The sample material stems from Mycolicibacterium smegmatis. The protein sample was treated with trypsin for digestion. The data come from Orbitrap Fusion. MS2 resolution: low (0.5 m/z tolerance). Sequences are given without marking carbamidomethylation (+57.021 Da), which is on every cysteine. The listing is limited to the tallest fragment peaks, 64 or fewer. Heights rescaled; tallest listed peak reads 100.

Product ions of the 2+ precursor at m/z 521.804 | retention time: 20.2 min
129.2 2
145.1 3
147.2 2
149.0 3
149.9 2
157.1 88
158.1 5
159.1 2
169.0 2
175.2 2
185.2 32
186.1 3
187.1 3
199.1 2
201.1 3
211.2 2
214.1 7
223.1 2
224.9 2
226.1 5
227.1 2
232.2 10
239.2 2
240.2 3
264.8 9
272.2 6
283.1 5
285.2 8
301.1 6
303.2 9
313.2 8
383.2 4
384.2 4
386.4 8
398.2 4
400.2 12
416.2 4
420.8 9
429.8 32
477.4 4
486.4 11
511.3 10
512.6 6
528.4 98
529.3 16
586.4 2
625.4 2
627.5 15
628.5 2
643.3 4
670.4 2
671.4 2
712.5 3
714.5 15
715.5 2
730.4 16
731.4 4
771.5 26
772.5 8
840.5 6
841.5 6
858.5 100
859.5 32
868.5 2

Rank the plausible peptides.
ALSGSVPQRK
Probability: 99%
Also possible: none in contention

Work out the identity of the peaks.
a2 at 157.1, b2 at 185.2, b3 at 272.2, y2-18 at 285.2, y2 at 303.2, y7^2+ at 386.4, b5-18 at 398.2, b5 at 416.2, y8-18^2+ at 420.8, y8^2+ at 429.8, y9^2+ at 486.4, y4-17 at 511.3, y4 at 528.4, y4 isotope at 529.3, y5 at 627.5, y5 isotope at 628.5, a8 at 712.5, y6 at 714.5, y6 isotope at 715.5, y7 at 771.5, y7 isotope at 772.5, y8-18 at 840.5, y8 at 858.5, y8 isotope at 859.5

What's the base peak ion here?
The signal at m/z 858.5 corresponds to y8, namely the last 8 residues (SGSVPQRK), charge 1+.

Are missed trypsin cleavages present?
Yes, 1: after R9.